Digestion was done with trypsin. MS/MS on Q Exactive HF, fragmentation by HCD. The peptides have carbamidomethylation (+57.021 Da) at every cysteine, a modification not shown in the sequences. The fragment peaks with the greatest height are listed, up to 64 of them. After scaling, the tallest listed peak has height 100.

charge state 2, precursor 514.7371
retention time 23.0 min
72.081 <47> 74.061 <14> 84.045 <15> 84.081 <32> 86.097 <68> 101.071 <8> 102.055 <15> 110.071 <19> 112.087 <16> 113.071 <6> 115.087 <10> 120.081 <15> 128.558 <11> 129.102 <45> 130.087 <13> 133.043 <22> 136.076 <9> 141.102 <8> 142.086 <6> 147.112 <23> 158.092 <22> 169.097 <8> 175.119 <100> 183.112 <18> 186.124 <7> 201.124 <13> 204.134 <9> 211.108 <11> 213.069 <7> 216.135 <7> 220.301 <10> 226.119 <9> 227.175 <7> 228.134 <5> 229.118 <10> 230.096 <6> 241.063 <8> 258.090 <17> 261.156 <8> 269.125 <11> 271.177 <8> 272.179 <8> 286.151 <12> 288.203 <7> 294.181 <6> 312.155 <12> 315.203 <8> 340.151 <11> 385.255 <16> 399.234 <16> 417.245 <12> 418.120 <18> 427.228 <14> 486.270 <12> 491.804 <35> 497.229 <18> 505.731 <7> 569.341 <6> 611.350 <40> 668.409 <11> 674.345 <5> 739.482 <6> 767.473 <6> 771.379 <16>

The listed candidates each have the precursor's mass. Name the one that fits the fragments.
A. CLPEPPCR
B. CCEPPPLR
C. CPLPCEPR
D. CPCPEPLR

Select D (CPCPEPLR). Matching the b and y ions to the spectrum gives 1 for A, 3 for B, 3 for C and 7 for D.

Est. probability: 99%
Annotated peaks: y1 at 175.119, y2 at 288.203, y3 at 385.255, y5 at 611.350, y6 at 771.379, b2 at 258.090, b3 at 418.120, y1-NH3 at 158.092, y2-NH3 at 271.177, a1 at 133.043, a2 at 230.096, precursor-H2O++ at 505.731, E-H2O immonium at 84.045, L/I immonium at 86.097, E immonium at 102.055, R-NH3 immonium at 112.087